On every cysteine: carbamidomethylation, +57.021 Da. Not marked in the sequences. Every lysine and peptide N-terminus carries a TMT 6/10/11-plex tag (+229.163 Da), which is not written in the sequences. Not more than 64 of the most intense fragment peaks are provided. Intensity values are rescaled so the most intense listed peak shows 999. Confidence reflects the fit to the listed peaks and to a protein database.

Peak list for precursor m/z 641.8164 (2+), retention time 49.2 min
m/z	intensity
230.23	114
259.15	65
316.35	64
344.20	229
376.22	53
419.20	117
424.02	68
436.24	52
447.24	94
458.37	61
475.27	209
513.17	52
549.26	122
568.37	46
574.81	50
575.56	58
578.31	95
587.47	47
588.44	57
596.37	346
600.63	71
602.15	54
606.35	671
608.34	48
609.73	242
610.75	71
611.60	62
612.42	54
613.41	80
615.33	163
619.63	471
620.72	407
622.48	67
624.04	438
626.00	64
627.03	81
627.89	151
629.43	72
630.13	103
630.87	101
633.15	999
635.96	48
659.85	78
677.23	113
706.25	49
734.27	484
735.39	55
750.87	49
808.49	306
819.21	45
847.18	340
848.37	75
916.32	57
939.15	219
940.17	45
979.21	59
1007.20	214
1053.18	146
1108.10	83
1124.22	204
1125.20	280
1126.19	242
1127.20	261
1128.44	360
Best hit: NMMQLCTR (0.99)
Modified residues: only the fixed ones | Calculated monoisotopic mass: 1281.6195 Da | Error: -1.0 ppm | Explained intensity: 46% | Bond coverage: 6 of 7 | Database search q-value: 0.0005 | From protein: Serine-protein kinase ATM (ATM, Q13315) | Measured neutral mass: 1281.618 Da
Explained peaks:
- 259.15: y2-NH3
- 316.35: a1
- 344.20: b1
- 419.20: y3-NH3
- 436.24: y3
- 447.24: a2
- 458.37: b2-NH3
- 475.27: b2
- 549.26: y4
- 578.31: a3
- 588.44: b3-H2O
- 606.35: b3
- 633.15: precursor-H2O^2
- 677.23: y5
- 706.25: a4
- 734.27: b4
- 735.39: b4 isotope
- 808.49: y6
- 847.18: b5
- 848.37: b5 isotope
- 939.15: y7
- 940.17: y7 isotope
- 1007.20: b6

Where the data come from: In terms of species, the sample is from Homo sapiens. The peptides result from digestion with trypsin. MS instrument: Orbitrap Fusion | fragmentation: CID. Fragments were measured at unit resolution, so match them within 0.5 m/z.